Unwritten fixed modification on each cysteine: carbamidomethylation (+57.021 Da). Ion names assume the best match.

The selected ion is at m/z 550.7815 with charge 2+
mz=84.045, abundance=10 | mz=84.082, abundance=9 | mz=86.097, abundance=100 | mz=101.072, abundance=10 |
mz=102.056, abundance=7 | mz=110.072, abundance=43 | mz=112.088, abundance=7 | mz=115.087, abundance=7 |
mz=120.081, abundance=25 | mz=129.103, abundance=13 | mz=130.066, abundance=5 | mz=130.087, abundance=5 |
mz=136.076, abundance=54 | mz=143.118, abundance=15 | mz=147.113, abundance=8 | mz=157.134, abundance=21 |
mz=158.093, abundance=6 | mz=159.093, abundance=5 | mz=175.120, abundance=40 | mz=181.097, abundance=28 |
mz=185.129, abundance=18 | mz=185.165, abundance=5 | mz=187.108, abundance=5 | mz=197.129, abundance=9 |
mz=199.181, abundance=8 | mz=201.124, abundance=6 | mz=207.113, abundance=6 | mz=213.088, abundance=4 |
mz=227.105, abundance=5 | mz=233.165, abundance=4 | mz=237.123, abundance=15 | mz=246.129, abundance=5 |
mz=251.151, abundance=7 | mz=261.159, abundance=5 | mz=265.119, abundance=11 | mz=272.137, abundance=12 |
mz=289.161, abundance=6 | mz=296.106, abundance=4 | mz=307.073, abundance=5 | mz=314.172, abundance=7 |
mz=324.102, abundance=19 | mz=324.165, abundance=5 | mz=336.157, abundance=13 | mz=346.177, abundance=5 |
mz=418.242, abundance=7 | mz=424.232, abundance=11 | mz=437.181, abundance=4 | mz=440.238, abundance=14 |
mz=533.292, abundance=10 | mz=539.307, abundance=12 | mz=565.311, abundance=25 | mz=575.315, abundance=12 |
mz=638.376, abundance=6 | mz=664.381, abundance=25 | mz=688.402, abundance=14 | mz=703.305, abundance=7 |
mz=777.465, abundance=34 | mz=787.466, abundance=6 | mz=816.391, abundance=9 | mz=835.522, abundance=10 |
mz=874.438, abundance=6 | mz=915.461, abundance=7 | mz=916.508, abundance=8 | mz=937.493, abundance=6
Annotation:
175.120 → y1
418.242 → y4
565.311 → y5
664.381 → y6
777.465 → y7
937.493 → y8
324.102 → b2
158.093 → y1-NH3
296.106 → a2
86.097 → L/I immonium
112.088 → R-NH3 immonium
120.081 → F immonium
136.076 → Y immonium
Best match: YCLVFAATR
P(correct): 0.99
Precursor mass error: -0.0 ppm
Cleavages seen: 6 of 8
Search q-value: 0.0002
Taxon: Streptomyces rimosus
Measured neutral mass: 1099.548 Da

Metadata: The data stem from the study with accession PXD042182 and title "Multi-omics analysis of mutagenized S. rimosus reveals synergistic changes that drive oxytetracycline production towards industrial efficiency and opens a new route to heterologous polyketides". The sample originates from Streptomyces rimosus subsp. rimosus. Recorded for this sample: material: cells. Peptides were produced with trypsin as the protease. Which instrument? Q Exactive HF. The software merged each recognised isotope cluster into one peak at charge 1.